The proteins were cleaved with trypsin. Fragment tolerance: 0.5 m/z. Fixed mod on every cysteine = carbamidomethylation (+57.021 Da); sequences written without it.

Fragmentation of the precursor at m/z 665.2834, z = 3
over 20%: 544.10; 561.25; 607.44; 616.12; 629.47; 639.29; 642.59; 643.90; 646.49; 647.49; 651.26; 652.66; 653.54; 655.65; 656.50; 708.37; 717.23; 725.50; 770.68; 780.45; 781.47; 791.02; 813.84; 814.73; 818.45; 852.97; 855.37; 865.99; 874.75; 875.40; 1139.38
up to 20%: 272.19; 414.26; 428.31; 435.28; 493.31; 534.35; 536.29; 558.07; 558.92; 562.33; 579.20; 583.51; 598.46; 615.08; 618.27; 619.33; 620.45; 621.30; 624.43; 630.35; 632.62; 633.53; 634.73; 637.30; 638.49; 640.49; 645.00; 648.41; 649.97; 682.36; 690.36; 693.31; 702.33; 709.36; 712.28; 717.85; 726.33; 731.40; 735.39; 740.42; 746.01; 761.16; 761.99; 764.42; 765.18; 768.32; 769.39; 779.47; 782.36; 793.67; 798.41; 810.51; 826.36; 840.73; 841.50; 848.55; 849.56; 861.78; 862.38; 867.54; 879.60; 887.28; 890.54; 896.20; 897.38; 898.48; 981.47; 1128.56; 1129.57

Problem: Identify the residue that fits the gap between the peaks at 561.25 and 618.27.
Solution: The peaks are 57.02 apart, matching glycine (G) with residue mass 57.02.

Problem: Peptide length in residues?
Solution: A total of 17 residues.

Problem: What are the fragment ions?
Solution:
y2+ +PR	272.19
y3+ +Y	435.28
y4+ +T	536.29
y5+ +D	651.26
y6+ +G	708.37
y7+ +F	855.37
y10++ +DDQ	607.44
y12++ +GY	717.23
y13++ +F	791.02
y14++ +A	826.36
b4+	414.26
b5+ +F	561.25
b6+ +G	618.27
b10+	1139.38
b11++ +F	643.90
b14++ +GDT	780.45
y6-H2O+	690.36
b15-H2O++	852.97
b5+ isotope	562.33
y6+ isotope	709.36

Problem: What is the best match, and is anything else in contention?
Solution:
1. MNPAFGYDDQFGDTYPR (0.99)